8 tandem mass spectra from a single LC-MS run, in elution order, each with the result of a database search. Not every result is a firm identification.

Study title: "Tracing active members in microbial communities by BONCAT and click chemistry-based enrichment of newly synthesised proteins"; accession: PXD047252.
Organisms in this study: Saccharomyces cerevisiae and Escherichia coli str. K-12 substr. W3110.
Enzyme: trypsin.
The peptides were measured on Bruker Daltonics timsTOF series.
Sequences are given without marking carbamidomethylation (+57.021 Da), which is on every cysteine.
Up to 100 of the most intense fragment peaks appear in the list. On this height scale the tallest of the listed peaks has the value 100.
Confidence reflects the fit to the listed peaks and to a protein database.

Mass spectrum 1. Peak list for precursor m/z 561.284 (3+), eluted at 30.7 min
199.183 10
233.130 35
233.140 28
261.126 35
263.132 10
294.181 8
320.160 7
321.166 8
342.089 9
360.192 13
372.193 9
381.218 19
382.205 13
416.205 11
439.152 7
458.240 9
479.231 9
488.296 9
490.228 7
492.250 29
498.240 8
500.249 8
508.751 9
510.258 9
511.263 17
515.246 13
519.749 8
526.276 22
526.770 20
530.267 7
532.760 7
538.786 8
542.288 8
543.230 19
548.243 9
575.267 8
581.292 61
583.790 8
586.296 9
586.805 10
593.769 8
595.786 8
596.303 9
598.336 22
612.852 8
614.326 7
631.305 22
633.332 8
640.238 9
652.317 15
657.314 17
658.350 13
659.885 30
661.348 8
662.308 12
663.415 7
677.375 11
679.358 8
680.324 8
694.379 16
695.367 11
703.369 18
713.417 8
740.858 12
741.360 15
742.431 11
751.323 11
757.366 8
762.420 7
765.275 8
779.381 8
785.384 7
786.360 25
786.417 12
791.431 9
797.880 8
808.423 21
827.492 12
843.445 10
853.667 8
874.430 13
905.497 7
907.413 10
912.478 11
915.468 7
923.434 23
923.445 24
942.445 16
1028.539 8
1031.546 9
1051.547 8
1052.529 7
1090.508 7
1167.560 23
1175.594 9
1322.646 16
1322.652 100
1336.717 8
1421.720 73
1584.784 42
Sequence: PYVGVDKDNLAEFSK
Est. probability: 99%
Interpreted peaks:
  233.130 a2
  261.126 b2
  320.160 YVG internal
  360.192 b3
  381.218 y3
  492.250 y4-H2O
  510.258 y4
  526.276 y9^2
  575.267 y10-NH3^2
  581.292 y5
  583.790 y10^2
  586.805 b11^2
  631.305 b6
  633.332 y11^2
  694.379 y6
  808.423 y7
  874.430 b8
  923.445 y8
  1051.547 y9
  1322.652 y12
  1421.720 y13
  1584.784 y14

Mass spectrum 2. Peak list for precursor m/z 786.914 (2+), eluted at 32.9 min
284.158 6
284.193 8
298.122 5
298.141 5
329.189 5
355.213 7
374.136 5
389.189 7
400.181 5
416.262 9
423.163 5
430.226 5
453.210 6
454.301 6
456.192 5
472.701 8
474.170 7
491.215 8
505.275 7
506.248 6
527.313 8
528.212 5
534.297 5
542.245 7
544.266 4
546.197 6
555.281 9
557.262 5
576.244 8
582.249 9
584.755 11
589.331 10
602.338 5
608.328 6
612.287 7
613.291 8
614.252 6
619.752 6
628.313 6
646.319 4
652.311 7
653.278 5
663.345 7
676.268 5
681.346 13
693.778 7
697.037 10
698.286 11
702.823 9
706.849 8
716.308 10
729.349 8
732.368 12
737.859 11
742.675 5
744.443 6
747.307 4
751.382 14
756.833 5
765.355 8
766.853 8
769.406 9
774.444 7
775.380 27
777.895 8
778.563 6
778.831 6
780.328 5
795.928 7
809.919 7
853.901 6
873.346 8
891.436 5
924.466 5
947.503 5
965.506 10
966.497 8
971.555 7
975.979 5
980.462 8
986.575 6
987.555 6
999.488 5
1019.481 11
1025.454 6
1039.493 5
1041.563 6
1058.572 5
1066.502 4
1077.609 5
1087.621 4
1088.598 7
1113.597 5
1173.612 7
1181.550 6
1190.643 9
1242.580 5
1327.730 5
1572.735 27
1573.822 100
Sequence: GGEELTEAEIKGALR
Est. probability: 55%
Interpreted peaks:
  416.262 y4
  698.286 b7-H2O
  716.308 b7
  777.895 p-H2O^2
  986.575 y9
  1087.621 y10

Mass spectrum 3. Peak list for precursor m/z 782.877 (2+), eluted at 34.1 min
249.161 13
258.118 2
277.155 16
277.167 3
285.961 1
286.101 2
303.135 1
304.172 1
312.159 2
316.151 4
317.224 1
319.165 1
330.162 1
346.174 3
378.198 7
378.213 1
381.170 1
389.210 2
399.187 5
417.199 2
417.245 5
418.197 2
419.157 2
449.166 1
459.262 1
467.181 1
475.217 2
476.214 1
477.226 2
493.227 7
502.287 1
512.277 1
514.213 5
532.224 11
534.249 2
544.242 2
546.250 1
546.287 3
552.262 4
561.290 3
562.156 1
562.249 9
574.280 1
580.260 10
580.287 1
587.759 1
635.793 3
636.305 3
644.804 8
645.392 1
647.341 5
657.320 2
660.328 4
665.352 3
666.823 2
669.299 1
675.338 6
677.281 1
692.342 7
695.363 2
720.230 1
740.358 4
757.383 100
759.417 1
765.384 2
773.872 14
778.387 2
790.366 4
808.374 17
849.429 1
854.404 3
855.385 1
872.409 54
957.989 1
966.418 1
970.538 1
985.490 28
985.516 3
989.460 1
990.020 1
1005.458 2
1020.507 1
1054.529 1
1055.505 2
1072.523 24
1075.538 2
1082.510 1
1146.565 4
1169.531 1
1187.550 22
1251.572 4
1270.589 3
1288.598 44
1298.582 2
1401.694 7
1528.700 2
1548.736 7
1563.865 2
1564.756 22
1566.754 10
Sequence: YLTDSLDPNELER
Est. probability: 99%
Interpreted peaks:
  249.161 a2
  277.155 b2
  316.151 DSL internal
  378.198 b3
  417.199 LTDS internal
  417.245 y3
  475.217 b4-H2O
  493.227 b4
  546.287 y4
  552.262 a5
  562.249 b5-H2O
  580.260 b5
  635.793 y11-H2O^2
  644.804 y11^2
  660.328 y5
  675.338 b6-H2O
  692.342 y12-H2O^2
  740.358 y6-NH3
  757.383 y6
  773.872 p-H2O^2
  790.366 b7-H2O
  808.374 b7
  854.404 y7-H2O
  855.385 y7-NH3
  872.409 y7
  985.490 y8
  1055.505 y9-NH3
  1072.523 y9
  1169.531 y10-H2O
  1187.550 y10
  1270.589 y11-H2O
  1288.598 y11
  1401.694 y12

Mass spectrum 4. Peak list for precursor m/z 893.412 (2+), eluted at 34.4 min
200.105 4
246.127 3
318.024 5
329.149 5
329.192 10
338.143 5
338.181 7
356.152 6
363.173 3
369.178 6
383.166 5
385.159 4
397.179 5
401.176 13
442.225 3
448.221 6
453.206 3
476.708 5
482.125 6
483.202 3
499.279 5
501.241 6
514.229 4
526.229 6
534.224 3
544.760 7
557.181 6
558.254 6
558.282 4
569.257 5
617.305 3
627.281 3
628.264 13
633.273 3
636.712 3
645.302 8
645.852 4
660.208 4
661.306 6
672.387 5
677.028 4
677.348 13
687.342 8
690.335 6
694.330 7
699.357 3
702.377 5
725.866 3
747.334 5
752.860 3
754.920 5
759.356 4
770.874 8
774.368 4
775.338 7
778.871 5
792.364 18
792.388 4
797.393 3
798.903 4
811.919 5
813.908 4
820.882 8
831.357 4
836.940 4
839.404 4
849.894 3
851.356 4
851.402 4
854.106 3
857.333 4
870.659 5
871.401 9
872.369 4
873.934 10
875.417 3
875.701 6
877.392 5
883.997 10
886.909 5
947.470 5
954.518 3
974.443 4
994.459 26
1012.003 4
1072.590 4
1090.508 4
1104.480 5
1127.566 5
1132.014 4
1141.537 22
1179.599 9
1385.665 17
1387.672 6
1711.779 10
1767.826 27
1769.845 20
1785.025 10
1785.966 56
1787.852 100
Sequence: AGTGNPFFTTDSAACLR
Est. probability: 75%
Interpreted peaks:
  383.166 b5-H2O
  401.176 b5
  617.305 a7
  627.281 b7-H2O
  628.264 b7-NH3
  645.302 b7
  677.348 y6
  774.368 b8-H2O
  775.338 b8-NH3
  778.871 y14^2
  792.364 b8
  820.882 y15-NH3^2
  875.417 b9-H2O
  994.459 b10
  1141.537 y10
  1385.665 y12

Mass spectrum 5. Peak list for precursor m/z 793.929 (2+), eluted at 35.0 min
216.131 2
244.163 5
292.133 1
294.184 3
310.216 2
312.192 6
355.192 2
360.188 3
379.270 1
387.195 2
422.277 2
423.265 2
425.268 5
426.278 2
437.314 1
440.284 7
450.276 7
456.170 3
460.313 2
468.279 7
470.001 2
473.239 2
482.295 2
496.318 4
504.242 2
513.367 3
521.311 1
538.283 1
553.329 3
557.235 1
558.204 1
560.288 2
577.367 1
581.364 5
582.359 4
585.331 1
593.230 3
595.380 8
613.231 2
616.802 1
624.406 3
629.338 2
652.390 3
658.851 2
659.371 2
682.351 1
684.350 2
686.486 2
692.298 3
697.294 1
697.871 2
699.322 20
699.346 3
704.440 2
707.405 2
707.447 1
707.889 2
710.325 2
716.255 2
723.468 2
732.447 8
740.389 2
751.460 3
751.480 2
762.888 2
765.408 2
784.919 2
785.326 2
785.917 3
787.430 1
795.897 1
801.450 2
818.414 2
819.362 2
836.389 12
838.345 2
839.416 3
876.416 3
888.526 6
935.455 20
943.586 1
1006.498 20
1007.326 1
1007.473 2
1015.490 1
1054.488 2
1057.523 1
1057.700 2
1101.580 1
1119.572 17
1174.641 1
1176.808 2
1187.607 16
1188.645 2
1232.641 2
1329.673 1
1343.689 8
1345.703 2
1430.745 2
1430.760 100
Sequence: GVPTLIAVHPENDPK
Est. probability: 99%
Interpreted peaks:
  244.163 y2
  312.192 PTL internal
  355.192 b4
  440.284 a5
  450.276 b5-H2O
  456.170 PEND internal
  468.279 b5
  473.239 y4
  560.288 y10^2
  581.364 b6
  595.380 PTLIAV internal
  624.406 a7
  652.390 b7
  658.851 y12-NH3^2
  699.322 y6
  723.468 a8
  751.480 b8
  765.408 y14^2
  784.919 p-H2O^2
  819.362 y7-NH3
  836.389 y7
  888.526 b9
  935.455 y8
  1006.498 y9
  1101.580 y10-H2O
  1119.572 y10
  1232.641 y11
  1343.689 b13
  1430.760 y13

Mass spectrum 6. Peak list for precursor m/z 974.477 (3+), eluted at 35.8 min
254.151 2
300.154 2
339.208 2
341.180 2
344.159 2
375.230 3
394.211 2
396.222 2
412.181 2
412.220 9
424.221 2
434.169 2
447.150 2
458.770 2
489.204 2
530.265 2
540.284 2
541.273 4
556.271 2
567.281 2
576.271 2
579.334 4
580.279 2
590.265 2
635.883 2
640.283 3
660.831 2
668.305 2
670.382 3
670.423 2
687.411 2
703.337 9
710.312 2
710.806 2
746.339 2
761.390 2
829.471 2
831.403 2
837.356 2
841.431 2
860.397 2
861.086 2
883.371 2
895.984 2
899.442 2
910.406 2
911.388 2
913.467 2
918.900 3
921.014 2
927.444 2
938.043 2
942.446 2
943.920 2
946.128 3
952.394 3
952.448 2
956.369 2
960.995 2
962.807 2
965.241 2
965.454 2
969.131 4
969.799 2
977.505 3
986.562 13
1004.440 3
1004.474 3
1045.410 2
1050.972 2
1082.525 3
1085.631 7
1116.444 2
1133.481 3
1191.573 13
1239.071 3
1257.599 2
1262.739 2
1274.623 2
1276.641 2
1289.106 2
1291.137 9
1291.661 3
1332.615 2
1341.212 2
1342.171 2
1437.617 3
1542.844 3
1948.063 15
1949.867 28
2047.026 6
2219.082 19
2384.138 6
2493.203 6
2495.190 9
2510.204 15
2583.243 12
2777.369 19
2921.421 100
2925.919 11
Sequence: SGPVAQYGDQEFTGAEQAVADINAKGGIK
Est. probability: 90%
Interpreted peaks:
  254.151 GPV internal
  300.154 ADI internal
  341.180 b4
  394.211 b5-H2O
  396.222 PVAQ internal
  412.220 b5
  540.284 b6
  670.382 y7-NH3
  687.411 y7
  703.337 b7
  986.562 y10
  1085.631 y11
  1191.573 y23^2
  1291.137 y25^2
  1437.617 b14
  2047.026 y20
  2219.082 y22
  2493.203 y24-NH3
  2510.204 y24
  2777.369 y27
  2921.421 p

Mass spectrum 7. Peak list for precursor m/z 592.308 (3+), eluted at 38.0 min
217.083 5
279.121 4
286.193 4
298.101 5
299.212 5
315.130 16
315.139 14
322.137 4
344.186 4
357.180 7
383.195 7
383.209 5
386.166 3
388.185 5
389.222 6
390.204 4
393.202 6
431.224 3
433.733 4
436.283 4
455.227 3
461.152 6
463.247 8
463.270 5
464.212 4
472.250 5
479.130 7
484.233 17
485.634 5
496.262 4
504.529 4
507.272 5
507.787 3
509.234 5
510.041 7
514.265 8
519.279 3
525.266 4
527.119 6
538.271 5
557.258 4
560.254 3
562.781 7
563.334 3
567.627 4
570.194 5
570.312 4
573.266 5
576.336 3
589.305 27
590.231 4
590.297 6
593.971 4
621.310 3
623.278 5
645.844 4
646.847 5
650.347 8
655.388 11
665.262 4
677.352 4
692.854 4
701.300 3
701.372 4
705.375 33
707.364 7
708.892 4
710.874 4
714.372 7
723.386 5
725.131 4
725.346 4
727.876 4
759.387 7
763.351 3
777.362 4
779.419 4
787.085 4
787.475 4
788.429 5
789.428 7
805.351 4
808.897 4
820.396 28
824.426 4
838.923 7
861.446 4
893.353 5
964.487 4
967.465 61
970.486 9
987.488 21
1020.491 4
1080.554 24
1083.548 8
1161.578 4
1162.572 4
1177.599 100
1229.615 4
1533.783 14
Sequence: VAADQLPLFDELCKR
Est. probability: 99%
Interpreted peaks:
  315.130 ADQ internal
  344.186 y5-H2O^2
  357.180 b4
  386.166 AADQ internal
  463.247 y3
  484.233 y7^2
  576.336 y4
  589.305 y9^2
  645.844 y10^2
  677.352 b7-H2O
  701.372 y11-NH3^2
  705.375 y5
  820.396 y6
  967.465 y7
  1080.554 y8
  1177.599 y9
  1533.783 y12

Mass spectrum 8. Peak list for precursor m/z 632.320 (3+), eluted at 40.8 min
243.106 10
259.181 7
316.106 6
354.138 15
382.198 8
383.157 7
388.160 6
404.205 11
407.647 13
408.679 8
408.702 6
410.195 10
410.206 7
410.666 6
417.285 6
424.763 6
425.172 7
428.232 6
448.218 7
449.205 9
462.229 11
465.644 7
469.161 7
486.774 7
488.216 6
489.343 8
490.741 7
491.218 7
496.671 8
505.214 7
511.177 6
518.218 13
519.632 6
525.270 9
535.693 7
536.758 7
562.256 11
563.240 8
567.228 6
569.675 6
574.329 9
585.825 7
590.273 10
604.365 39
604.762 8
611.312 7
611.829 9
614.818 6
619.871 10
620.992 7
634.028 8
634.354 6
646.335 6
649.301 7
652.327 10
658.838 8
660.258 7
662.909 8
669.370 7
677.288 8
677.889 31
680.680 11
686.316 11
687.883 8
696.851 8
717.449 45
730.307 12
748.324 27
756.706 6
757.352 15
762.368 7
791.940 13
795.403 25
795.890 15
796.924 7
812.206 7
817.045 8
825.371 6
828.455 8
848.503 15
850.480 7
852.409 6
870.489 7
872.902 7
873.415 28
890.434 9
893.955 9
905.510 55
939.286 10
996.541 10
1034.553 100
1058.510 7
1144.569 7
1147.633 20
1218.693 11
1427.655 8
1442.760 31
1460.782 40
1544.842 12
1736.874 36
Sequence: SAFEQNALEGMLDTLKK
Est. probability: 99%
Interpreted peaks:
  243.106 QN internal
  489.343 y4
  563.240 b5
  574.329 y10^2
  604.365 y5
  660.258 b6-NH3
  677.288 b6
  717.449 y6
  730.307 b7-H2O
  748.324 b7
  795.403 y14^2
  848.503 y7
  905.510 y8
  1034.553 y9
  1147.633 y10
  1218.693 y11
  1442.760 y13-H2O
  1460.782 y13
  1736.874 y15